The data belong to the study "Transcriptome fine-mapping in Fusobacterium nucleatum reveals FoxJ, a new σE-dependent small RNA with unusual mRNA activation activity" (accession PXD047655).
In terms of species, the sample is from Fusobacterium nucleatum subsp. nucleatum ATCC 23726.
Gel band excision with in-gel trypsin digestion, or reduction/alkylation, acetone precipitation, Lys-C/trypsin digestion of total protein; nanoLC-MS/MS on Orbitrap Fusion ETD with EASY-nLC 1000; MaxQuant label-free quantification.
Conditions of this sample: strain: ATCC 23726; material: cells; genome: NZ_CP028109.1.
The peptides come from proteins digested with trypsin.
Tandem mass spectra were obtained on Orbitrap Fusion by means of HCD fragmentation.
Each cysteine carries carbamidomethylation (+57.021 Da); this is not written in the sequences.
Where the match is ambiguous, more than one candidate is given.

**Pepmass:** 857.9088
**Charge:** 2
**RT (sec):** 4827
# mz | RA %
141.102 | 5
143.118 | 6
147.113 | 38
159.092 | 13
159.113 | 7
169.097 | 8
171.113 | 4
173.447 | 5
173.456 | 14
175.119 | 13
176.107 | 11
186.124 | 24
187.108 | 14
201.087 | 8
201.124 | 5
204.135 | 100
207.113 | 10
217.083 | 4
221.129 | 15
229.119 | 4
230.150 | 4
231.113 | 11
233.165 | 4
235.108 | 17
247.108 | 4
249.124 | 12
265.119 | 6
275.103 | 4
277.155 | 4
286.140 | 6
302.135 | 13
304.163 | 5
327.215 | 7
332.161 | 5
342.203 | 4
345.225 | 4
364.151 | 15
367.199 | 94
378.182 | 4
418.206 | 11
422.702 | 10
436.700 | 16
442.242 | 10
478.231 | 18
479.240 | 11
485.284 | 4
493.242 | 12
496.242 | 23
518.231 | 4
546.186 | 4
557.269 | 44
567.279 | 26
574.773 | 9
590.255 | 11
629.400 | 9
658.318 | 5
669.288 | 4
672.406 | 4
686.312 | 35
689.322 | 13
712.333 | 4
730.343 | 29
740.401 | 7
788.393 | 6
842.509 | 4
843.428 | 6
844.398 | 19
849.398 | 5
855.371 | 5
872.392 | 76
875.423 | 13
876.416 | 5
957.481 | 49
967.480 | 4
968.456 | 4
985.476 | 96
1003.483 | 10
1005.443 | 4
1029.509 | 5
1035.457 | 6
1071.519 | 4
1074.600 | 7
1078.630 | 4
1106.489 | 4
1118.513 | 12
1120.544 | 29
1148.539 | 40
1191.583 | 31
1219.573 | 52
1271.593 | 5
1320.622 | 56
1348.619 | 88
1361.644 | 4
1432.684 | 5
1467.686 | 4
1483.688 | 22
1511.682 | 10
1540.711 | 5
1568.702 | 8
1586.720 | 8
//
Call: LGRDDEWIYAEYGK (confident)
Modifications: none | Molecular formula: C78H111N19O25 | Matched intensity: 76% | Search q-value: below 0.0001 | Protein: Tetratricopeptide repeat protein (HMPREF0397_0477, D5RB92) | Position in protein: 317-330 | Species: Fusobacterium nucleatum
Interpreted peaks: 143.118 -> a2+, 147.113 -> y1+, 159.092 -> Imm-W, 171.113 -> b2+, 186.124 -> y2-H2O+, 187.108 -> y2-NH3+, 201.087 -> internal AE, 204.135 -> y2+, 207.113 -> internal YA-CO, 235.108 -> internal YA, 277.155 -> internal IY, 327.215 -> b3+, 364.151 -> internal YAE, 367.199 -> y3+, 436.700 -> b7++, 442.242 -> b4+, 478.231 -> y4-H2O+, 493.242 -> b8++, 496.242 -> y4+, 546.186 -> internal DDEW, 557.269 -> b5+, 567.279 -> y5+, 574.773 -> b9++, 658.318 -> a6+, 669.288 -> b6-NH3+, 686.312 -> b6+, 712.333 -> y6-H2O+, 730.343 -> y6+, 843.428 -> y7+, 844.398 -> a7+, 849.398 -> p-NH3++, 855.371 -> b7-NH3+, 872.392 -> b7+, 957.481 -> a8+, 968.456 -> b8-NH3+, 985.476 -> b8+, 1029.509 -> y8+, 1120.544 -> a9+, 1148.539 -> b9+, 1191.583 -> a10+, 1219.573 -> b10+, 1320.622 -> a11+, 1348.619 -> b11+, 1483.688 -> a12+, 1511.682 -> b12+, 1540.711 -> a13+, 1568.702 -> b13+
Likely interfering peptide: FTFTTDQSVVGDNER, 2+, precursor 858.40. Ions: 175.119 -> y1+, 249.124 -> b2+, 304.163 -> y2+, 418.206 -> y3+, 590.255 -> y5+, 689.322 -> y6+, 788.393 -> y7+, 875.423 -> y8+, 1003.483 -> y9+, 1118.513 -> y10+